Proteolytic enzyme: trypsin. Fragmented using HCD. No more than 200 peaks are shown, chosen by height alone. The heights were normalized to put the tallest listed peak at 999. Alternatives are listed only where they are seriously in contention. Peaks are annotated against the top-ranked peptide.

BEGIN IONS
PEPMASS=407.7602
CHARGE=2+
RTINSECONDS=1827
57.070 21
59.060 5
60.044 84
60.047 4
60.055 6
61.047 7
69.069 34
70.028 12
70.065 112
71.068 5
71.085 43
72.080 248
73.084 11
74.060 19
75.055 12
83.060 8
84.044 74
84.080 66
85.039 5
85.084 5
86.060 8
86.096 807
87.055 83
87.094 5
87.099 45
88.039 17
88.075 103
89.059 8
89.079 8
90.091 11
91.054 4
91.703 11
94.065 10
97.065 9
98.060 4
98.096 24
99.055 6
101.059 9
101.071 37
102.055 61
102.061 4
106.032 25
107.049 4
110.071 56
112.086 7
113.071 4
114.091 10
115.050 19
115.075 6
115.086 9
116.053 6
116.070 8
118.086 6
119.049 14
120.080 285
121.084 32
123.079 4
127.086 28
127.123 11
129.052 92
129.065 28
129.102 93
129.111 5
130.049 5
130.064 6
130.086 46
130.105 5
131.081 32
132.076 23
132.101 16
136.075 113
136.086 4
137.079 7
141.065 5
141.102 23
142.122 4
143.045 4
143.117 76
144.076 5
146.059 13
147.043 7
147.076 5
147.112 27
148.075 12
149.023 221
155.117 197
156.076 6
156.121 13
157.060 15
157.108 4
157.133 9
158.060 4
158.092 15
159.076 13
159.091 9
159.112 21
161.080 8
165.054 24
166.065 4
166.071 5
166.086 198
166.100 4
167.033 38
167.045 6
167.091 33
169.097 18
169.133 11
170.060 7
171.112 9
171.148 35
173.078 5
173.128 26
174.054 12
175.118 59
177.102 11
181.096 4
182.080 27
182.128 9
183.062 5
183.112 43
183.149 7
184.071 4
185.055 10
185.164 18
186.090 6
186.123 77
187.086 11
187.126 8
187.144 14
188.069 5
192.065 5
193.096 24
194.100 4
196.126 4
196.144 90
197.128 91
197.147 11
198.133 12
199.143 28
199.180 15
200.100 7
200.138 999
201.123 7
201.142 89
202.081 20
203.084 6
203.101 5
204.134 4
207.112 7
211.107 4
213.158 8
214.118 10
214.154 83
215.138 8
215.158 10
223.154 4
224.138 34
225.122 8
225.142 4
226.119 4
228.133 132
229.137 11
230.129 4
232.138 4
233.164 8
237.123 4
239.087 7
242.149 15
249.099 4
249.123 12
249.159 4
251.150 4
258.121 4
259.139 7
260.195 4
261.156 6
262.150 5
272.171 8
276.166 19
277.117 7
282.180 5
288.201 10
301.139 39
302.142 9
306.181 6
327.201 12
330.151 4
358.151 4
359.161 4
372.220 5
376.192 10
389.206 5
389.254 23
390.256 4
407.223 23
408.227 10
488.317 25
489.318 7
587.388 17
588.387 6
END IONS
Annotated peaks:
175.118,y1
276.166,y2
488.317,y4
587.388,y5
115.050,b1
228.133,b2
327.201,b3
157.108,y1-H2O
158.092,y1-NH3
259.139,y2-NH3
372.220,y3-NH3
87.055,a1
200.138,a2
171.148,internal-VV-CO
185.164,internal-IV-CO
187.144,internal-LT-CO
197.128,internal-LT-H2O
199.143,internal-VV
213.158,internal-IV
215.138,internal-LT
72.080,immonium V
74.060,immonium T
86.096,immonium L/I
112.086,immonium R-NH3
129.111,immonium R
73.084,immonium V M+1
87.099,immonium L/I M+1
198.133,internal-LT-H2O M+1
201.142,a2 M+1
229.137,b2 M+1
489.318,y4 M+1
588.387,y5 M+1
Best candidate: (cam)-GIVVLTR - 60%